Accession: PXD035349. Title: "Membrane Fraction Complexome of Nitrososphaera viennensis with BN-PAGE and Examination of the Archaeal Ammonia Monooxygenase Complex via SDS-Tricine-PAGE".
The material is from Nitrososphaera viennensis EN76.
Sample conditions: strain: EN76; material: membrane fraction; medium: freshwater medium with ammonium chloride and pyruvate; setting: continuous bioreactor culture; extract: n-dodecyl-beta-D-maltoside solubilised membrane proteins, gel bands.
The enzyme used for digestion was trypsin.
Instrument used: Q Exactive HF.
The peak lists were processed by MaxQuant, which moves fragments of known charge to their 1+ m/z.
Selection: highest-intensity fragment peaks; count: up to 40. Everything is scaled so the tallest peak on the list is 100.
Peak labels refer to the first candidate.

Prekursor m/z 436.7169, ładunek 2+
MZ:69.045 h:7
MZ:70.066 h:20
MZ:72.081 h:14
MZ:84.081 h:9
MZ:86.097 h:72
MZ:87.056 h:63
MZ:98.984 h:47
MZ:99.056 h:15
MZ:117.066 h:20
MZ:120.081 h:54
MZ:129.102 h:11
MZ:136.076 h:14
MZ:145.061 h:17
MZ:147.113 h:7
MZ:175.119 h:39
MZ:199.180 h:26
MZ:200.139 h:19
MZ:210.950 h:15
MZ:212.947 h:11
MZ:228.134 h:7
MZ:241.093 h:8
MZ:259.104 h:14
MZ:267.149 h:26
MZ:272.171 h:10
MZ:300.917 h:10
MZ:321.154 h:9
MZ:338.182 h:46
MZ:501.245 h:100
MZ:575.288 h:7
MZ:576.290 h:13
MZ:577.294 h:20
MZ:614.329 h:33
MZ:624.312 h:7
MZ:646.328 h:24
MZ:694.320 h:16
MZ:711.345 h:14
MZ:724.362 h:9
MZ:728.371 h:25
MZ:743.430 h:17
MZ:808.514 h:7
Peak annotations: 175.12 is y1 +R, 338.18 is y2 +Y, 501.25 is y3 +Y, 614.33 is y4 +I, 728.37 is y5 +N, 145.06 is b2 +GS, 259.10 is b3 +N, 321.15 is y2-NH3, 711.35 is y5-NH3, 241.09 is b3-H2O, 117.07 is a2, 200.14 is internal NI-CO, 228.13 is internal NI, 86.10 is immonium L/I, 87.06 is immonium N, 136.08 is immonium Y
Candidate sequences: {"GSNIYYR": 0.99}
Elemental formula: C39H57N11O12
Calculated monoisotopic mass: 871.4188 Da
Precursor error: +0.5 ppm
Explained intensity: 55%
Backbone bonds with an ion: 5 of 6
Source protein: Uncharacterized protein (NVIE_017570, A0A060HLC3)
Residues: 425-431
Taxon: Nitrososphaera viennensis